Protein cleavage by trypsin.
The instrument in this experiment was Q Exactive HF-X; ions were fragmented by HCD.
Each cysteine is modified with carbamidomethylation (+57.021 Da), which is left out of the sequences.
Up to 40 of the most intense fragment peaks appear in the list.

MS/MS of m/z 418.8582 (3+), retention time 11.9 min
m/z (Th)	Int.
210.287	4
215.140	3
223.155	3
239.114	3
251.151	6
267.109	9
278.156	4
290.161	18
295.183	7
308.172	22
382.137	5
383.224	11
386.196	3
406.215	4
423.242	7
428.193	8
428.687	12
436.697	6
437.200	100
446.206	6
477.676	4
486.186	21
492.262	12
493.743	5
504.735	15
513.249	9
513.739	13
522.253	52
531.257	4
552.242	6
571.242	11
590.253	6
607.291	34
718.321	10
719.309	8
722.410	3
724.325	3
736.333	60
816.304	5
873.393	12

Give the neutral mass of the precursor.
The calculation (m/z − 1.00728) × 3 returns 1253.553 Da.

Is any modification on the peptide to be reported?
Yes, it carries phosphorylation on S7 and a heavy SILAC label on R10.

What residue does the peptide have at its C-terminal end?
R = arginine.

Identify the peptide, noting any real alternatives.
- LGIHEDS(+79.97)QNR(+6.02) 99%

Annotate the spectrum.
y2 +NR(+6.02) = 295.183; y3 +Q = 423.242; y7^2+ = 486.186; y9^2+ +GI = 571.242; y2-17 = 278.156; y3-17 = 406.215; y4-98 = 492.262; y5-98 = 607.291; y6-98 = 736.333; y6-18 = 816.304; y7-98 = 873.393; y7-98^2+ = 437.200; y7-17^2+ = 477.676; y8-98^2+ = 493.743; y9-98^2+ = 522.253; precursor-98^3+ = 386.196; internal-IH-28 = 223.155; internal-HE-28 = 239.114; internal-IH = 251.151; internal-HE = 267.109; internal-GIH = 308.172; internal-HED = 382.137

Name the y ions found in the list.
y2, y3, y7 and y9.

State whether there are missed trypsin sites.
None were missed.

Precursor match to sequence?
The m/z should be 418.8572 in theory, so the error is +2.4 ppm.